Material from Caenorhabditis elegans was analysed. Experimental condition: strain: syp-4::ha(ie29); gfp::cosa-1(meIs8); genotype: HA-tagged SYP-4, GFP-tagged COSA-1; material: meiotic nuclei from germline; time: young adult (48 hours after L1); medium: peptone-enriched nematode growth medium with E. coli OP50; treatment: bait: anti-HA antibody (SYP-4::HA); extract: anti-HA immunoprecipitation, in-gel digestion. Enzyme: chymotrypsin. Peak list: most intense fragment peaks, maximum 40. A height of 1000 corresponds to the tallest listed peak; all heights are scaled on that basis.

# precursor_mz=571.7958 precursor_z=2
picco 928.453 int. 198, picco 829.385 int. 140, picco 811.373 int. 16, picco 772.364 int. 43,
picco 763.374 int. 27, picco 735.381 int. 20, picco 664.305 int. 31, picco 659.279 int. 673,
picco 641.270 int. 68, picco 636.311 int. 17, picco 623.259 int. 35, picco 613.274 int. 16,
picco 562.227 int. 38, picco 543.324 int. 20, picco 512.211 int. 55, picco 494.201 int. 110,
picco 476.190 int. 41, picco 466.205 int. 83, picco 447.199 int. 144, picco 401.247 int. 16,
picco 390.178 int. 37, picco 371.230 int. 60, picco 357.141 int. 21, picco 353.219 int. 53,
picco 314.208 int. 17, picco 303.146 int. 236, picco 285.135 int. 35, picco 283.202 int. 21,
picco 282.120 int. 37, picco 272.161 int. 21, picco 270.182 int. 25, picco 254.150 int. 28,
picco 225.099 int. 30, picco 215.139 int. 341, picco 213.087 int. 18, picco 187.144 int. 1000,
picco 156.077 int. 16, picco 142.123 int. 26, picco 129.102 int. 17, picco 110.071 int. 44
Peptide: TIVGLPDGSHF
Estimated probability: 0.99
Precursor error: +0.2 ppm
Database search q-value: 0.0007
Protein match: Delta(12) fatty acid desaturase fat-2 (fat-2, G5EGA5)
Precursor neutral mass: 1141.577 Da
Order taken from the database: T1-I2, H10-F11
Peak assignments:
110.071  imm. H
187.144  a2
213.087  internal-PD
215.139  b2
225.099  internal-SH
270.182  internal-IVG
282.120  internal-GSH
285.135  y2-H2O
303.146  y2
314.208  b3
353.219  b4-H2O
357.141  internal-PDGS
371.230  b4
390.178  y3
447.199  y4
494.201  internal-PDGSH
562.227  y5
641.270  y6-H2O
659.279  y6
772.364  y7
811.373  y8-H2O
829.385  y8
928.453  y9